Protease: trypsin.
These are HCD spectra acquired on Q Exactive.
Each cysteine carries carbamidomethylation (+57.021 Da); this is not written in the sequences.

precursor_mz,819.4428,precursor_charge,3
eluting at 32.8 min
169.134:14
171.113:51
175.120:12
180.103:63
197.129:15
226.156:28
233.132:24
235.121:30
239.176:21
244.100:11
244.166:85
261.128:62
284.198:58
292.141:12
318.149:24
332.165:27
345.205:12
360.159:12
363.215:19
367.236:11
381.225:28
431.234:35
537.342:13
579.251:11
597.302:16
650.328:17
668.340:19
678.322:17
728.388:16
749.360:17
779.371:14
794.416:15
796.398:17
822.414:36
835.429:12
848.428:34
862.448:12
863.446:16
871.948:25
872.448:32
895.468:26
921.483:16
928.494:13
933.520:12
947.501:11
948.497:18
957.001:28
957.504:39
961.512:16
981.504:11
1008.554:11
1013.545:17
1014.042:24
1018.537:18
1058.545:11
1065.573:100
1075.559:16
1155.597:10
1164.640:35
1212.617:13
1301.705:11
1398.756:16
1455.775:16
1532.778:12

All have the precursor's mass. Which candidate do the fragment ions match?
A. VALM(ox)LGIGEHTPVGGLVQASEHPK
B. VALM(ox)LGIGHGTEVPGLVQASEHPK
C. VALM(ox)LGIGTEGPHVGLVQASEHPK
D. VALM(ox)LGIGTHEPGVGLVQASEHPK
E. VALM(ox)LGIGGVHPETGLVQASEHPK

Best fit: C
Looking at matched b and y ions, we get 16 for A, 16 for B, 20 for C, 17 for D and 16 for E.

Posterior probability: 0.99
Fragment assignments: 171.113 = b2, 226.156 = y2-H2O, 233.132 = int(LM(ox)-CO), 235.121 = int(PH), 244.166 = y2, 261.128 = int(LM(ox)), 284.198 = b3, 292.141 = int(GPH), 318.149 = int(M(ox)LG), 332.165 = int(ALM(ox)), 363.215 = y3-H2O, 367.236 = b4-CH4SO, 381.225 = y3, 431.234 = b4, 537.342 = b6-CH4SO, 597.302 = y5, 650.328 = y6-H2O, 668.340 = y6, 728.388 = y14(2+), 779.371 = y7-NH3, 796.398 = y7, 871.948 = y17(2+), 872.448 = y17(2+) isotope, 895.468 = y8, 928.494 = y18(2+), 948.497 = y19-NH3(2+), 957.001 = y19(2+), 957.504 = y19(2+) isotope, 1008.554 = y9, 1013.545 = y20(2+), 1014.042 = y20(2+) isotope, 1065.573 = y10, 1164.640 = y11, 1301.705 = y12, 1398.756 = y13, 1455.775 = y14